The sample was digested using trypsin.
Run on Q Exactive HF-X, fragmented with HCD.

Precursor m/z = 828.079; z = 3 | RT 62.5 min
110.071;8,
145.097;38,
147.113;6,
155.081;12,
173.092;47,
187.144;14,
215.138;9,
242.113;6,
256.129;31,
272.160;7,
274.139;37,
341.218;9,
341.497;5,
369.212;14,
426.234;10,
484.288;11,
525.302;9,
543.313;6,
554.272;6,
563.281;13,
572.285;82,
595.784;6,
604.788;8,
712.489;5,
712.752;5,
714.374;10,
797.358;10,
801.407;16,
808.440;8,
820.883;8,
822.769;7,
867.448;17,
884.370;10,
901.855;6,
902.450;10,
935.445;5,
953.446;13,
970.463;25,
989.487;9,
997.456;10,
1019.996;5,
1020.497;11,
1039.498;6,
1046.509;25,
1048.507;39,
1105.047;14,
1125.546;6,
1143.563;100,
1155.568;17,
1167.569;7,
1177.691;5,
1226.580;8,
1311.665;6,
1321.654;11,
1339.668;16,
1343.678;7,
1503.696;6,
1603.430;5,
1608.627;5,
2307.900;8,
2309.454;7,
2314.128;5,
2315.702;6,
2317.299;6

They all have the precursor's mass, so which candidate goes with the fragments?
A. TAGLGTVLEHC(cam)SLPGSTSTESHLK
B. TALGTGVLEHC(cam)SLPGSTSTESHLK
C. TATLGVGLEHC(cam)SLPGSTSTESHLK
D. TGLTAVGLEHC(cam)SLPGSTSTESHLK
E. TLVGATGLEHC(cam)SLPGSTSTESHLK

Answer: C
Matched b and y ions stand at 17 for A, 18 for B, 23 for C, 19 for D and 18 for E.

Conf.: 99%
Explained peaks: y11 1143.563, y11 2+ 572.285, b2 173.092, y20 2+ 1048.507, a2 145.097, b3 274.139, b3-H2O 256.129, y18 2+ 970.463, y10 1046.509, y22 2+ 1155.568, b13 1339.668, y7 801.407, y21 2+ 1105.047, TL-CO internal 187.144, b4-H2O 369.212, y11-H2O 2+ 563.281, b2-H2O 155.081, y4 484.288, b13-H2O 1321.654, y19 2+ isotope 1020.497, y8 902.450, y6 714.374, b5-H2O 426.234, y9 989.487, TL internal 215.138, b6-H2O 525.302, b12 1226.580, y15 2+ 820.883, imm. H 110.071, b12-H2O 2+ 604.788, TLG internal 272.160, y13 1343.678, y14 1503.696, b6 543.313, y20-H2O 2+ 1039.498, y11-H2O 1125.546, a13 1311.665, y1 147.113, PGS internal 242.113, y19 2+ 1019.996, b19 2+ 935.445